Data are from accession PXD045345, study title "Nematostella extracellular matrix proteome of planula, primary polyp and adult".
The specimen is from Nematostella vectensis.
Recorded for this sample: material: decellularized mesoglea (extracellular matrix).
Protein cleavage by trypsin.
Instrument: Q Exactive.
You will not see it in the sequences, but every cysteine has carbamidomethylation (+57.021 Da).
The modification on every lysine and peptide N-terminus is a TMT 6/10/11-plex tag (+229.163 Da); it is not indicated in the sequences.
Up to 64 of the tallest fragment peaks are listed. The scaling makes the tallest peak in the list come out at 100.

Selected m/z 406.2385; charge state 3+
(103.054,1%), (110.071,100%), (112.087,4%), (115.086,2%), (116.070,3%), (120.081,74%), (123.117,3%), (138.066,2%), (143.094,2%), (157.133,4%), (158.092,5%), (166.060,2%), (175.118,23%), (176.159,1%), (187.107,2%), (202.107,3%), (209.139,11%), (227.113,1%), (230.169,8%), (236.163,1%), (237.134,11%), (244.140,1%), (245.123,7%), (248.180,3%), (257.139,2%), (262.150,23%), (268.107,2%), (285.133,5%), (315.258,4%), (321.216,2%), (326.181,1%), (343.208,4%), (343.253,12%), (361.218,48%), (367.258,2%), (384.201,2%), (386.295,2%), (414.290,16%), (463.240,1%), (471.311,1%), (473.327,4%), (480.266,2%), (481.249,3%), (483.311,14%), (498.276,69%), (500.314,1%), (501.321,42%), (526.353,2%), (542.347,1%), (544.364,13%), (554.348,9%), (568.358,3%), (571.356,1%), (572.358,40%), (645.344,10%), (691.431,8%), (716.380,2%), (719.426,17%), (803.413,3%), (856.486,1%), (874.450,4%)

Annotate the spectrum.
110.071 [H immonium], 120.081 [F immonium], 498.276 [y4], 361.218 [y3], 501.321 [b3], 572.358 [b4], 175.118 [y1], 262.150 [y2], 719.426 [b5], 414.290 [b2], 483.311 [b3-H2O], 544.364 [a4], 343.253 [b1], 237.134 [HV internal], 209.139 [HV-CO internal], 645.344 [y5], 554.348 [b4-H2O], 230.169 [cleaved tag], 691.431 [a5], 245.123 [y2-NH3], 285.133 [FH internal], 158.092 [y1-NH3], 473.327 [a3], 315.258 [a1], 343.208 [y3-H2O], 112.087 [R-NH3 immonium], 874.450 [y8], 481.249 [y4-NH3], 803.413 [y7], 187.107 [VS internal], 257.139 [FH-CO internal], 384.201 [FHV internal], 480.266 [y4-H2O], 716.380 [y6], 386.295 [a2], 856.486 [b6], 244.140 [y2-H2O]

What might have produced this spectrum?
LASAFHVSR
Assignment confidence: 99%
Alternative assignments: n/a